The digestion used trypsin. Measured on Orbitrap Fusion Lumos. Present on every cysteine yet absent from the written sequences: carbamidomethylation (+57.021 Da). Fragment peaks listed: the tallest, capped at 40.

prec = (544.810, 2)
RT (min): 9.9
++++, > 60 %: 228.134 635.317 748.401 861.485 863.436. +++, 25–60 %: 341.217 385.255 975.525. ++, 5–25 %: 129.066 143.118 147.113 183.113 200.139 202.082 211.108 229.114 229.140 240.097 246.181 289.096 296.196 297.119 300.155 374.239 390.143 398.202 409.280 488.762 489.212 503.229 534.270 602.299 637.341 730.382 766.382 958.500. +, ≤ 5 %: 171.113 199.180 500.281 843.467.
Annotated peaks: 147.113 -> y1 +K; 246.181 -> y2 +V; 374.239 -> y3 +Q; 534.270 -> y4 +C; 635.317 -> y5 +T; 748.401 -> y6 +L; 861.485 -> y7 +L; 975.525 -> y8 +N; 228.134 -> b2 +LN; 341.217 -> b3 +L; 843.467 -> y7-H2O; 958.500 -> y8-NH3; 211.108 -> b2-NH3; 200.139 -> a2; 289.096 -> int. CQ; 390.143 -> int. TCQ; 489.212 -> int. TCQV; 503.229 -> int. LTCQ
Peptide matches:
1. LNLLTCQVK (confidence 0.99)
PTMs: only the fixed ones | Molecular formula: C47H85N13O14S | Intensity explained: 65% | Cleavages seen: 8 of 8 | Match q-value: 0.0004 | Measured neutral mass: 1087.605 Da | Residues whose order the peaks leave open: none
Another precursor seems to contribute: EQGLEVLPEHDPIR/3 at m/z 544.62, with 385.255 -> y3; 500.281 -> y4; 637.341 -> y5; 766.382 -> y6; 863.436 -> y7